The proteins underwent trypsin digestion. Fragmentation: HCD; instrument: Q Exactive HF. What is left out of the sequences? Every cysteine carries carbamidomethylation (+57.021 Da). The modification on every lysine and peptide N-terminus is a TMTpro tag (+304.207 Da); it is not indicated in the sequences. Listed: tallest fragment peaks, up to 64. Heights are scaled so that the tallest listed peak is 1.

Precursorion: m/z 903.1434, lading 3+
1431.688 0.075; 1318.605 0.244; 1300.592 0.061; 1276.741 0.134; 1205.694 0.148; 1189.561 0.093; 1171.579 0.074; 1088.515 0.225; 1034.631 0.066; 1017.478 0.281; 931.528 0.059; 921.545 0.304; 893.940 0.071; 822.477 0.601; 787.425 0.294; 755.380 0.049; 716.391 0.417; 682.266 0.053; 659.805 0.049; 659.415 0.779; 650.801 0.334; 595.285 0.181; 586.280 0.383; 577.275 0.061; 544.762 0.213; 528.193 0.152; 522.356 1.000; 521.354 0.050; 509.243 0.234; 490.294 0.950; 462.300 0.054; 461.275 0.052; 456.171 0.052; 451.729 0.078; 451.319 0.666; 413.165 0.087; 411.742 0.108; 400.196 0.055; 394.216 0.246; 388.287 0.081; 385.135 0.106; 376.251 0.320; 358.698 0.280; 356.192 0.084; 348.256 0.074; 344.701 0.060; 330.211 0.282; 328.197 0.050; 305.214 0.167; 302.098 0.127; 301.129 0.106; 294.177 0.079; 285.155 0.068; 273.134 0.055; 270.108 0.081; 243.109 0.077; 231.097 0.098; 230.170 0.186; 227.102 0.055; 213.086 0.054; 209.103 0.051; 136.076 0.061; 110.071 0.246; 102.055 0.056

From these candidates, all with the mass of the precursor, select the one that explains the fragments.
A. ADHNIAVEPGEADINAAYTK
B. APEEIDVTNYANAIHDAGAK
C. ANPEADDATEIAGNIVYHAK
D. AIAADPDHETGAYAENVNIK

C (ANPEADDATEIAGNIVYHAK). Matching the b and y ions to the spectrum gives 2 for A, 3 for B, 20 for C and 2 for D.

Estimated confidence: confident
Explained peaks:
102.055,Imm-E
110.071,Imm-H
136.076,Imm-Y
209.103,int. HA
213.086,int. TE-18
227.102,int. PE
231.097,int. TE
243.109,int. AGN
273.134,int. YH-28
285.155,int. GNI
301.129,int. YH
302.098,int. ADD
305.214,tag ion
330.211,y3^2
348.256,a1
356.192,int. IAGN
376.251,b1
400.196,int. VYH
411.742,y4^2
413.165,int. PEAD
451.319,y1
461.275,y5^2
462.300,a2
490.294,b2
522.356,y2
528.193,int. PEADD
659.415,y3
716.391,b4
787.425,b5
822.477,y4
921.545,y5
1017.478,b7
1034.631,y6
1088.515,b8
1189.561,b9
1205.694,y8
1276.741,y9
1300.592,b10-18
1318.605,b10
1431.688,b11